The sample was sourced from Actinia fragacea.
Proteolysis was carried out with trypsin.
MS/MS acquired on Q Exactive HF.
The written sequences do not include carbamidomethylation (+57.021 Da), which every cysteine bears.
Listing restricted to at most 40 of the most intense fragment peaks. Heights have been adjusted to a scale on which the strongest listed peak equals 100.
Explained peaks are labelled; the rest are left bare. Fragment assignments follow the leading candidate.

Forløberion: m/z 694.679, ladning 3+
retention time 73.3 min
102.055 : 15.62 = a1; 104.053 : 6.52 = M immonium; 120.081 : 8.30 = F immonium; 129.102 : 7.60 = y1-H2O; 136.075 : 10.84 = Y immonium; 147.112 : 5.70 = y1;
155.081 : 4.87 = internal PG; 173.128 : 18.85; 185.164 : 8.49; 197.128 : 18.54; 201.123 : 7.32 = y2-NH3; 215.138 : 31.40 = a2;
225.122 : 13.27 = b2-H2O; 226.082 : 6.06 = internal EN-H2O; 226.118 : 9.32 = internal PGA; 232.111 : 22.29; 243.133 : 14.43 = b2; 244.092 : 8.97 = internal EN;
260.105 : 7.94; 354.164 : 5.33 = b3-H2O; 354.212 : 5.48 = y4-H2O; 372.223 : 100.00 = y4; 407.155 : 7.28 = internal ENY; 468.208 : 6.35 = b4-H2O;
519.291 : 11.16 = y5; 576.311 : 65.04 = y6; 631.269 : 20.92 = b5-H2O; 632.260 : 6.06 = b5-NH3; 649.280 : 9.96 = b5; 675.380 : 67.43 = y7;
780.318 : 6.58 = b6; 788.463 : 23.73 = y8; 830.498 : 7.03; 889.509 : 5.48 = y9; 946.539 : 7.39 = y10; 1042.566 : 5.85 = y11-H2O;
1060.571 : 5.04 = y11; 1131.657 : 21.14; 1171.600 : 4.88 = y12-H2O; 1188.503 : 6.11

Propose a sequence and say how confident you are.
ELENYMLENGTIVGFPGAK [0.99]

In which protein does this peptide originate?
Glutamate dehydrogenase (LOC116298534, A0A6P8ICS6, Actinia tenebrosa), residues 330 to 348.

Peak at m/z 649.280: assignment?
That's b5 at m/z 649.280, in other words the first 5 residues (ELENY), charge 1+.

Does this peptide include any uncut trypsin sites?
No.